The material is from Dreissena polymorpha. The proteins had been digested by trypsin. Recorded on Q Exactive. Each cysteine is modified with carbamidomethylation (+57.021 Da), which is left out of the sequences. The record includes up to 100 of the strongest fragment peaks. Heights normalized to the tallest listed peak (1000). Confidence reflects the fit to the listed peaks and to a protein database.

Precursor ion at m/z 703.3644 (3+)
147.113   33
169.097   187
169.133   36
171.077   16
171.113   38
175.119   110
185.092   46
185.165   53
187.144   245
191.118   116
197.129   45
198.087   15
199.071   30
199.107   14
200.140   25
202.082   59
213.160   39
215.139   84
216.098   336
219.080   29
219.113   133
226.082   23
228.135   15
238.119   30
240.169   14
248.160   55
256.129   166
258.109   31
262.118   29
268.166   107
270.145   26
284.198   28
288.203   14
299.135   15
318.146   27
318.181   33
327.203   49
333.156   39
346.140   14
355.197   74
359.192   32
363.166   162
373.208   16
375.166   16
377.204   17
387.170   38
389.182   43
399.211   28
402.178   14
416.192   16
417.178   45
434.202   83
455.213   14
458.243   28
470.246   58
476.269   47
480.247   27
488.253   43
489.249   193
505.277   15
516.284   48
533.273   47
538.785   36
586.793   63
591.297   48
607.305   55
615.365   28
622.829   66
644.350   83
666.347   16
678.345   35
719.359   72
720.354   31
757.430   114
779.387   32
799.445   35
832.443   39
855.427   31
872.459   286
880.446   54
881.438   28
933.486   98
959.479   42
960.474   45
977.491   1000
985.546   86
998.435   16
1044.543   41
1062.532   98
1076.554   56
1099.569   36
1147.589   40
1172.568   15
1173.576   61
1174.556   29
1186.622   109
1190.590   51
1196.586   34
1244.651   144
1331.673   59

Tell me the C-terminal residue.
Arginine, R.

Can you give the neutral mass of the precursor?
Taking the proton mass 1.00728 off the m/z and then multiplying by 3 gives 2107.071 Da.

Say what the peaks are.
  175.119 y1
  399.211 y3
  470.246 y4
  607.305 y5
  678.345 y6
  779.387 y7
  880.446 y8
  977.491 y9
  489.249 y9++
  1076.554 y10
  538.785 y10++
  1147.589 y11
  1244.651 y12
  622.829 y12++
  1331.673 y13
  666.347 y13++
  216.098 b2
  363.166 b3
  434.202 b4
  533.273 b5
  855.427 b17++
  959.479 y9-H2O
  960.474 y9-NH3
  480.247 y9-H2O++
  198.087 b2-H2O
  199.071 b2-NH3
  346.140 b3-NH3
  416.192 b4-H2O
  417.178 b4-NH3
  505.277 a5
  169.097 int PA
  169.133 int VP-CO
  171.113 int AV
  185.092 int SP
  185.165 int VL-CO
  191.118 int FA-CO
  197.129 int VP
  199.107 int PT
  213.160 int VL
  219.080 int MS
  219.113 int FA
  238.119 int SPA-H2O
  256.129 int SPA
  262.118 int NF
  268.166 int PAV
  284.198 int AVL
  318.181 int FAV
  333.156 int NFA
  355.197 int SPAV
  387.170 int MSPA

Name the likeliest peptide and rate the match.
TNFAVLMSPAVPTTAHAHSR, probability 0.99

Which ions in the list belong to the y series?
y1, y3, y4, y5, y6, y7, y8, y9, y10, y11, y12 and y13.